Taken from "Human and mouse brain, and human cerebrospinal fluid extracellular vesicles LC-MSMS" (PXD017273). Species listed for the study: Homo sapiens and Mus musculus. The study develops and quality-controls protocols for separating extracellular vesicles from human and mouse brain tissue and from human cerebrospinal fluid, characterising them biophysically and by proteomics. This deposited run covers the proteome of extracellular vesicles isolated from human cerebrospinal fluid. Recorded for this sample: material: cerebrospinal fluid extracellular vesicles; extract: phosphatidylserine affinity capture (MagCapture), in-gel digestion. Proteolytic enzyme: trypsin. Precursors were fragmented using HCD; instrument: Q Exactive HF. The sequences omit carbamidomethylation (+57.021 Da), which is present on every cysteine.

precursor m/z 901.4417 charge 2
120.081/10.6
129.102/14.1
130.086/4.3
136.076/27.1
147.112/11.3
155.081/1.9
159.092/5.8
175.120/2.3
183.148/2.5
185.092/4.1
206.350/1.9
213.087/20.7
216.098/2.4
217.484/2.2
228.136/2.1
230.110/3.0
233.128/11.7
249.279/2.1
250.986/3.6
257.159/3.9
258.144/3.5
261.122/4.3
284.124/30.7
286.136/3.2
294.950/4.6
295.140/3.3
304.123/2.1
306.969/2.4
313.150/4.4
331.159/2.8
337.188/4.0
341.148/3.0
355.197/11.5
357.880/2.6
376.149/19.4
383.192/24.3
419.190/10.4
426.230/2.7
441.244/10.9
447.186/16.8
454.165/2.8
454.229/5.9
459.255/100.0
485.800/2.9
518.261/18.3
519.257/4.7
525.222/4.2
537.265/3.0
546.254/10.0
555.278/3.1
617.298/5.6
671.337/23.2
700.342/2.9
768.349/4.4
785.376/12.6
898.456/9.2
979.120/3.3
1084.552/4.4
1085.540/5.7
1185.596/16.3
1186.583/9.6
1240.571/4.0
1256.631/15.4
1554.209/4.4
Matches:
- YPDAVATWLNPDPSQK (confidence 99%)
PTMs: none
Theoretical neutral mass: 1800.8683 Da
Precursor mass error: +0.3 ppm
Backbone bonds with an ion: 11 of 15
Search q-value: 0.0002
Protein: Osteopontin (SPP1, P10451)
Residues: 36-51
Species: Homo sapiens
Observed mass: 1800.869 Da
Stretches of unproven order: Y1-P2, P11-D12, P13-Q15
Annotation:
mz,ion
147.112,y1
459.255,y4
671.337,y6
785.376,y7
898.456,y8
1084.552,y9
1185.596,y10
1256.631,y11
261.122,b2
376.149,b3
447.186,b4
546.254,b5
617.298,b6
129.102,y1-H2O
130.086,y1-NH3
257.159,y2-H2O
258.144,y2-NH3
441.244,y4-H2O
768.349,y7-NH3
233.128,a2
419.190,a4
518.261,a5
185.092,int(PS)
213.087,int(PD)
216.098,int(SQ)
284.124,int(PDA)
295.140,int(PSQ-H2O)
313.150,int(PSQ)
383.192,int(PDAV)
454.229,int(PDAVA)
555.278,int(PDAVAT)
136.076,immonium Y
159.092,immonium W